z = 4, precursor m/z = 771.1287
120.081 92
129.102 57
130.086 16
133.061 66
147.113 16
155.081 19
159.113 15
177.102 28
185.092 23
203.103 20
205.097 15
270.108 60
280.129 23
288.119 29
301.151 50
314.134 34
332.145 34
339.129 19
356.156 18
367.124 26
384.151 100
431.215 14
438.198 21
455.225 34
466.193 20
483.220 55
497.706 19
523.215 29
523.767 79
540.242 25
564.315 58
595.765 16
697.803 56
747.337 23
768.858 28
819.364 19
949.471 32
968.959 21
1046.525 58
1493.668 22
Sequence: TTEVKSVEMHHEQLTEGVPGDNVGFNVK, good
Elemental formula: C132H209N37O46S | Calculated mass: 3080.4873 Da | Explained intensity: 61% | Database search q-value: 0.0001 | Measured neutral mass: 3080.486 Da | Specificity: one end was not made by the enzyme
Marked peaks:
m/z 120.08: immonium F
m/z 129.10: y_1-18
m/z 130.09: y_1-17
m/z 147.11: y_1
m/z 185.09: b_2-18
m/z 203.10: b_2
m/z 270.11: internal PGD
m/z 288.12: internal TEG
m/z 314.13: b_3-18
m/z 332.15: b_3
m/z 384.15: internal PGDN
m/z 431.22: b_4
m/z 483.22: internal PGDNV
m/z 523.77: y_10^2
m/z 540.24: internal PGDNVG
m/z 564.32: y_5
m/z 768.86: b_13^2
m/z 949.47: y_9
m/z 968.96: b_17^2
m/z 1046.53: y_10

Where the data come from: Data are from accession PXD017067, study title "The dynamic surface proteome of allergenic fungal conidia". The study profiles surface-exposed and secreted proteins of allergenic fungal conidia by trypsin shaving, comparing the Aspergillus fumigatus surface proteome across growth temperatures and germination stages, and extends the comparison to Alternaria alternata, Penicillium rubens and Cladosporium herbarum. Recorded for this sample: organism: Alternaria alternata; material: resting conidia. Peptides were generated by digestion with trypsin. Tandem mass spectra were obtained on Q Exactive.